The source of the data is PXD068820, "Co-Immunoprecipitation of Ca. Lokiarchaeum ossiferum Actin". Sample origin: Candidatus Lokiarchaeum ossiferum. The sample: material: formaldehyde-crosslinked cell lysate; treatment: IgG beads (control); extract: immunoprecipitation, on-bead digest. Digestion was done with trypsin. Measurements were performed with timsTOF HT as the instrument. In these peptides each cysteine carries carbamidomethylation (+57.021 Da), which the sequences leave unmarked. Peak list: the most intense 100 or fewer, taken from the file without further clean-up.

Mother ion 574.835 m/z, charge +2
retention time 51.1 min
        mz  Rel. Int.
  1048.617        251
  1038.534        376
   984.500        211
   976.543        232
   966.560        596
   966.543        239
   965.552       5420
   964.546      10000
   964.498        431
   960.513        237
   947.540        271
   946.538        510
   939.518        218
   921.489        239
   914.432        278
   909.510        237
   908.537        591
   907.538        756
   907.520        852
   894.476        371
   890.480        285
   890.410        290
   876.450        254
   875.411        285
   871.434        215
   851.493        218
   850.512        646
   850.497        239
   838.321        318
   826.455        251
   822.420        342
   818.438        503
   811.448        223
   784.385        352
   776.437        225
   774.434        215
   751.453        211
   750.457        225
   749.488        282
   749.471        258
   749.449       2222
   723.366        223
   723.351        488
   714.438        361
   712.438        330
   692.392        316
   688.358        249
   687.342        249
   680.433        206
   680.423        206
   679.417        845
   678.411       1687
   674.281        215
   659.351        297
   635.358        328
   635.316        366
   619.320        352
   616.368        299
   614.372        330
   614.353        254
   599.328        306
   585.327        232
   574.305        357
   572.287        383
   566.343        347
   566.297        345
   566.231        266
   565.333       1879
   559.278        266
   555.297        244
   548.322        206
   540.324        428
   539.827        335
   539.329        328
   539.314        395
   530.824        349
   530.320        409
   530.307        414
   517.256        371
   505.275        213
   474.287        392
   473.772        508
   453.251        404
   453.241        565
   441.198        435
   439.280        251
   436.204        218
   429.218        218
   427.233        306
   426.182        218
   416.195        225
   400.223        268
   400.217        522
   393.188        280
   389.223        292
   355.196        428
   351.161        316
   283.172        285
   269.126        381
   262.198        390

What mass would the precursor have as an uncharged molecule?
Using (m/z − 1.00728) × 2, the mass is 1147.655 Da.

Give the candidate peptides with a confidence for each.
1) ALGGTALFSALK, 99%

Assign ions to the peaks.
y5 at 565.33 | y6 at 678.41 | y7 at 749.45 | y8 at 850.50 | y9 at 907.52 | y10 at 964.55 | y11(2+) at 539.31 | b5 at 400.22 | b9 at 818.44 | y9-NH3 at 890.48 | y10-H2O at 946.54 | y10-H2O(2+) at 473.77 | y11-H2O(2+) at 530.31 | b6-H2O at 453.24 | y6 13C at 679.42 | y6 13C2 at 680.42 | y7 13C at 750.46 | y8 13C at 851.49 | y10-H2O 13C at 947.54 | y10 13C at 965.55 | y10 13C2 at 966.56

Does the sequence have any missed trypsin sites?
The peptide contains none.

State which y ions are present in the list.
y5, y6, y7, y8, y9, y10 and y11.